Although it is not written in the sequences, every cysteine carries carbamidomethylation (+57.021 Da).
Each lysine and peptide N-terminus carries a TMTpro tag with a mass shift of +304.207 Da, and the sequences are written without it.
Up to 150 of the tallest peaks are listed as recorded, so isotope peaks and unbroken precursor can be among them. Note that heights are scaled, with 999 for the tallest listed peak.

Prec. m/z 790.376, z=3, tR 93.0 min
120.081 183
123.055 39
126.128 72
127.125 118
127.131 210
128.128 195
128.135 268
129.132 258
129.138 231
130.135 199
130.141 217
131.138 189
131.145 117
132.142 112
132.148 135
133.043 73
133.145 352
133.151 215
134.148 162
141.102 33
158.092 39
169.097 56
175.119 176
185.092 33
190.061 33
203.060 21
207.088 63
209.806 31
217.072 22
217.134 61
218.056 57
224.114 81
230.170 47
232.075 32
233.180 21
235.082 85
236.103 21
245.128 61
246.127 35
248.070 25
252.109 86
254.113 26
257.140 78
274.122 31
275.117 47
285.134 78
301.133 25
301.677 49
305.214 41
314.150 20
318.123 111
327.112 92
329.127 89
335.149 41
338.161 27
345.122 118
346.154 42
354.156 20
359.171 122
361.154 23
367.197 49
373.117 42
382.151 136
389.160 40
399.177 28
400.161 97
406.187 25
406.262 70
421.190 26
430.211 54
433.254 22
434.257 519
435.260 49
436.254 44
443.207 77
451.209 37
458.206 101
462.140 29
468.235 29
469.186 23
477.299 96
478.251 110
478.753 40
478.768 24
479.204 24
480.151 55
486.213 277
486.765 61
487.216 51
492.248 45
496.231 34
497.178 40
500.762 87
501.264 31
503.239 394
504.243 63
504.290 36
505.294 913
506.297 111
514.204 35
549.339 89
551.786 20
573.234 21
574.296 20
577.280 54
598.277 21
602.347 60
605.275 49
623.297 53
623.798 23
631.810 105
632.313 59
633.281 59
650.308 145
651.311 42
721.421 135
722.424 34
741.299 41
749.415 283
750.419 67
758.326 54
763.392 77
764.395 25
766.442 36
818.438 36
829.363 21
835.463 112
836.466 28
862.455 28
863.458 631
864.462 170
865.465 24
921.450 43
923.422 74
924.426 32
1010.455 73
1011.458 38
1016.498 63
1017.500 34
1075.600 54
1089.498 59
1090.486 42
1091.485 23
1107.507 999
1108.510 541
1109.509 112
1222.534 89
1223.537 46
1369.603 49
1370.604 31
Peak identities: 175.119 y1 | 335.149 y2 | 406.187 y3 | 503.239 y4 | 650.308 y5 | 763.392 y6 | 923.422 y7 | 1010.455 y8 | 1107.507 y9 | 1222.534 y10 | 1369.603 y11 | 434.257 b1 | 505.294 b2 | 602.347 b3 | 749.415 b4 | 863.458 b5 | 500.762 b6²⁺ | 574.296 b7²⁺ | 631.810 b8²⁺ | 158.092 y1-NH3 | 318.123 y2-NH3 | 389.160 y3-NH3 | 486.213 y4-NH3 | 633.281 y5-NH3 | 1089.498 y9-H2O | 1090.486 y9-NH3 | 492.248 b6-NH3²⁺ | 623.297 b8-NH3²⁺ | 406.262 a1 | 477.299 a2 | 721.421 a4 | 835.463 a5 | 141.102 internal AP-CO | 169.097 internal AP | 185.092 internal PS | 217.134 internal PF-CO | 224.114 internal NH-CO | 232.075 internal AC | 245.128 internal PF | 246.127 internal CL-CO | 248.070 internal SC | 252.109 internal NH | 257.140 internal HF-CO | 274.122 internal CL | 285.134 internal HF | 327.112 internal PSC-H2O | 329.127 internal PAC | 345.122 internal PSC | 359.171 internal PFN | 361.154 internal SCL | 399.177 internal FNH | 400.161 internal HFD | 421.190 internal CLF | 430.211 internal APFN | 458.206 internal PSCL | 496.231 internal PFNH | 514.204 internal NHFD | 605.275 internal PSCLF | 758.326 internal PFNHFD | 120.081 Imm-F | 133.043 Imm-C(cam) | 305.214 tag ion | 126.128 reporter | 127.125 reporter | 127.131 reporter | 128.128 reporter | 128.135 reporter | 129.132 reporter | 129.138 reporter | 130.135 reporter | 130.141 reporter | 131.138 reporter | 131.145 reporter | 132.142 reporter | 132.148 reporter | 133.145 reporter | 133.151 reporter | 134.148 reporter | 435.260 b1 M+1 | 487.216 y4-NH3 M+1 | 501.264 b6²⁺ M+1 | 504.243 y4 M+1 | 506.297 b2 M+1 | 623.798 b8-NH3²⁺ M+1 | 632.313 b8²⁺ M+1 | 651.311 y5 M+1 | 722.424 a4 M+1 | 750.419 b4 M+1 | 764.395 y6 M+1 | 836.466 a5 M+1 | 864.462 b5 M+1 | 865.465 b5 M+2 | 924.426 y7 M+1 | 1011.458 y8 M+1 | 1091.485 y9-NH3 M+1 | 1108.510 y9 M+1 | 1109.509 y9 M+2 | 1223.537 y10 M+1 | 1370.604 y11 M+1
Top candidate: EAPFNHFDPSCLFPACR (confident)
Mods: only the fixed ones | Monoisotopic mass: 2368.1053 Da | Source protein: Carbonic anhydrase 3 (Ca3, P14141) | Protein positions: 172-188

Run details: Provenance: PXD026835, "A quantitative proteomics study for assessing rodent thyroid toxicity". The sample was obtained from Rattus norvegicus. The proteins underwent trypsin digestion. The instrument in this experiment was Q Exactive HF; ions were fragmented by HCD.